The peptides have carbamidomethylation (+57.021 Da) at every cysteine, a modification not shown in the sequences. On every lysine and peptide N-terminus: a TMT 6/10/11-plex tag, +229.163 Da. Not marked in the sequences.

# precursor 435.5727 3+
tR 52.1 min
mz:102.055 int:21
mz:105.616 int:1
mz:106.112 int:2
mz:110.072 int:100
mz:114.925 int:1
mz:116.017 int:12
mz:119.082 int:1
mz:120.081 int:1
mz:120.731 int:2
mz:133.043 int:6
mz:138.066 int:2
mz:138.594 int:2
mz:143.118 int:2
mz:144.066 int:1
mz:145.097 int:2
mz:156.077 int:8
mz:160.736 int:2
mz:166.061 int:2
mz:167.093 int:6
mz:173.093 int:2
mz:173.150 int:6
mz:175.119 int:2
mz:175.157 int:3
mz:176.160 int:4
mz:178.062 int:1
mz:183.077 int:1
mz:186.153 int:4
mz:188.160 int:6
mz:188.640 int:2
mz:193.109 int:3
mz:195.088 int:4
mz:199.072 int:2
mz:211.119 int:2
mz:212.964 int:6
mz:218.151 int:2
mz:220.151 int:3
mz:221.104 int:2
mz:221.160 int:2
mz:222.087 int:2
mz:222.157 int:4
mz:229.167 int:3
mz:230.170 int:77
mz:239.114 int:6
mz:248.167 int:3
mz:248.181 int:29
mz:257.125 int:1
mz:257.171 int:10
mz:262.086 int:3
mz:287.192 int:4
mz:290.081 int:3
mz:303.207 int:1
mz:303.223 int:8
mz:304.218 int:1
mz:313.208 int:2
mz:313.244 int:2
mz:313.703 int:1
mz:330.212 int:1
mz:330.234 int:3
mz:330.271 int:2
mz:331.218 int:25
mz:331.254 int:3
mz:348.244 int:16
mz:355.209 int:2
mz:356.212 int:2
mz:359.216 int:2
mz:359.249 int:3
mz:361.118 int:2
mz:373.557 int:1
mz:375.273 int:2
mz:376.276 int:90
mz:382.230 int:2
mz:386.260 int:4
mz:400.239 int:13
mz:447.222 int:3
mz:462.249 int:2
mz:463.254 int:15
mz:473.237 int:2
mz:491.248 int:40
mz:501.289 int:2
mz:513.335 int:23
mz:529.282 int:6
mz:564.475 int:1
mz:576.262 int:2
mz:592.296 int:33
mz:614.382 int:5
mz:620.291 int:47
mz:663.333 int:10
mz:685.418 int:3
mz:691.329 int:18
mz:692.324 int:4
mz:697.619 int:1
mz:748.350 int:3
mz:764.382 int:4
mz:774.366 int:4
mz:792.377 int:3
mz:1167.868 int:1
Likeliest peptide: M(ox)ENATHK - 0.75; or another sequence or form - 0.25
Measured neutral mass: 1303.696 Da
Peak annotations: imm(E) at 102.055 | imm(H) at 110.072 | AT-CO internal at 145.097 | AT internal at 173.093 | y1(2+) at 188.640 | TH-CO internal at 211.119 | TH-H2O internal at 221.104 | intact tag at 230.170 | TH internal at 239.114 | y2(2+) at 257.171 | y1-NH3 at 359.249 | y1 at 376.276 | y5(2+) at 400.239 | y2 at 513.335 | a3 at 592.296 | y3 at 614.382 | b3 at 620.291 | a4 at 663.333 | y4 at 685.418 | b4 at 691.329 | a5 at 764.382 | b5-H2O at 774.366 | b5 at 792.377

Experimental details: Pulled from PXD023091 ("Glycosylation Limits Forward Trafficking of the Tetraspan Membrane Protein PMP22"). Species sampled: Homo sapiens. Digestion of the proteins employed trypsin. Frag. method: HCD.